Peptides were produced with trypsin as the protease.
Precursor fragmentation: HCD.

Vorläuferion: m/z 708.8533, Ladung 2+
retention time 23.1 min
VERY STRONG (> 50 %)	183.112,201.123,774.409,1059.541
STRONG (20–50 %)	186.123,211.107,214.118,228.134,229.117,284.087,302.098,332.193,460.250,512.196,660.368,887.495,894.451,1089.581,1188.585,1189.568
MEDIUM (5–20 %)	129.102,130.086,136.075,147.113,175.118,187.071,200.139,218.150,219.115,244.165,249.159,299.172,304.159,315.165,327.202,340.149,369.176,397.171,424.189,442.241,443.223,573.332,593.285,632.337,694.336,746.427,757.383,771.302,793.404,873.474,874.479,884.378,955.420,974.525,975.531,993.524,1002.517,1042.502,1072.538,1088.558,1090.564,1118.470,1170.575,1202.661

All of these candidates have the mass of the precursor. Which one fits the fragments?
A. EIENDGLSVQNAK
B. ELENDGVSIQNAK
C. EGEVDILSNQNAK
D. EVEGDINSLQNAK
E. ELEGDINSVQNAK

D, EVEGDINSLQNAK. The b and y ion matches total 4 for A, 6 for B, 8 for C, 12 for D and 5 for E.

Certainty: high, 99%
Fragment assignments:
y1-H2O: 129.10
y1-NH3: 130.09
y1: 147.11
internal EG: 187.07
y2-H2O: 200.14
a2: 201.12
b2-H2O: 211.11
y2: 218.15
internal IN: 228.13
b2: 229.12
internal EGD-H2O: 284.09
internal EGD: 302.10
y3-NH3: 315.17
y3: 332.19
b3-H2O: 340.15
b4-H2O: 397.17
y4-H2O: 442.24
y4-NH3: 443.22
y4: 460.25
b5-H2O: 512.20
y5: 573.33
y6: 660.37
y7-NH3: 757.38
y7: 774.41
y8: 887.50
y9: 1002.52
y10: 1059.54
y11-H2O: 1170.58
y11: 1188.59